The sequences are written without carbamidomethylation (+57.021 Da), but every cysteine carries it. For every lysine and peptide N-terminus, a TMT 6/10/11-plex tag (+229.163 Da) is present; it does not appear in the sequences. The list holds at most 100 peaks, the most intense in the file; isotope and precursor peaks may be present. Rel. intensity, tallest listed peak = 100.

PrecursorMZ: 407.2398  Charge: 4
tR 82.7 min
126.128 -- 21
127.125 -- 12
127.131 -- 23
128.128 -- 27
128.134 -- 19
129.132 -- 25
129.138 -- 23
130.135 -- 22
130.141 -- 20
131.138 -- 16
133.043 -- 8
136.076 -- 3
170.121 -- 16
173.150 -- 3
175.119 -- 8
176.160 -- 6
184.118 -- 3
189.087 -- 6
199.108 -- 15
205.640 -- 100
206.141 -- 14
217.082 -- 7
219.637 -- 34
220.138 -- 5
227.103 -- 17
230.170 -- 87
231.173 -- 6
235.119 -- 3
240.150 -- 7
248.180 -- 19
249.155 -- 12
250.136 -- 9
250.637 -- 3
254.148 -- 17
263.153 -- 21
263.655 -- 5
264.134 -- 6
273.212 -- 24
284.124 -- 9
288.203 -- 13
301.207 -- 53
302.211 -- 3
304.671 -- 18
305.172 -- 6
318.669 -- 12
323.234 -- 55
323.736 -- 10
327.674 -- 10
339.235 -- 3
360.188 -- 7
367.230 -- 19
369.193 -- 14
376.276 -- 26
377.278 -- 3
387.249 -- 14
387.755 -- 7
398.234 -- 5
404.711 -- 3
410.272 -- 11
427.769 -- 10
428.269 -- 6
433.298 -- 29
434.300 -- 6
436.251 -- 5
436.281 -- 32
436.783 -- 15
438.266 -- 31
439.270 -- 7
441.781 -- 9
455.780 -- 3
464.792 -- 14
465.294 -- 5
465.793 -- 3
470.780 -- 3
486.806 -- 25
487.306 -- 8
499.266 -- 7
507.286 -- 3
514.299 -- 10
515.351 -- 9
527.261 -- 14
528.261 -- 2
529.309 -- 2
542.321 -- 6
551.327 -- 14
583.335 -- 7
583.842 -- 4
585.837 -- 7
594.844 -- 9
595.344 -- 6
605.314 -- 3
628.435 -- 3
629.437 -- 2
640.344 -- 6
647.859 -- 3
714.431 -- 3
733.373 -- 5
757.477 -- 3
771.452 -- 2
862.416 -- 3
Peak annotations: 376.276 = y(1), 323.234 = y(3) 2+, 436.281 = y(5) 2+, 486.806 = y(6) 2+, 551.327 = y(7) 2+, 594.844 = y(8) 2+, 301.207 = b(1), 438.266 = b(2), 219.637 = b(2) 2+, 263.153 = b(3) 2+, 327.674 = b(4) 2+, 515.351 = y(2)-NH3, 628.435 = y(3)-NH3, 757.477 = y(4)-NH3, 427.769 = y(5)-NH3 2+, 542.321 = y(7)-H2O 2+, 585.837 = y(8)-H2O 2+, 507.286 = b(3)-H2O, 254.148 = b(3)-H2O 2+, 318.669 = b(4)-H2O 2+, 369.193 = b(5)-H2O 2+, 273.212 = a(1), 410.272 = a(2), 189.087 = internal-SE-CO, 199.108 = internal-TP, 217.082 = internal-SE, 227.103 = internal-PE, 230.170 = tag ion, 126.128 = reporter, 127.125 = reporter, 127.131 = reporter, 128.128 = reporter, 128.134 = reporter, 129.132 = reporter, 129.138 = reporter, 130.135 = reporter, 130.141 = reporter, 131.138 = reporter, 220.138 = b(2) 2+ 13C, 231.173 = tag ion 13C, 263.655 = b(3) 2+ 13C, 302.211 = b(1) 13C, 323.736 = y(3) 2+ 13C, 377.278 = y(1) 13C, 428.269 = y(5)-NH3 2+ 13C, 436.783 = y(5) 2+ 13C, 439.270 = b(2) 13C, 487.306 = y(6) 2+ 13C, 595.344 = y(8) 2+ 13C, 629.437 = y(3)-NH3 13C
Proposed peptide: AHSETPEIRK (confident)
Calculated monoisotopic mass: 1624.9302 Da; Intensity explained: 64%; Backbone bonds with an ion: 7 of 9; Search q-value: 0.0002

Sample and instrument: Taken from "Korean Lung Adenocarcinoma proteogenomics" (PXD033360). Organism: Homo sapiens. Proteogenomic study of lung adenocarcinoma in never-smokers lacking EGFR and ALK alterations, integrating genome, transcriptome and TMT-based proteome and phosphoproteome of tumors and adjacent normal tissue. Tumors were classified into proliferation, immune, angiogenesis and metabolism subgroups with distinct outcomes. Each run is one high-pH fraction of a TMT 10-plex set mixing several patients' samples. Experimental condition: material: lung tissue; clinical group: never-smoker lung adenocarcinoma without EGFR or ALK alteration; extract: tryptic peptides, high-pH reversed-phase fraction, global proteome; fraction: 10. The protease here was trypsin. Peptides were fragmented with HCD and the spectra were recorded on Q Exactive.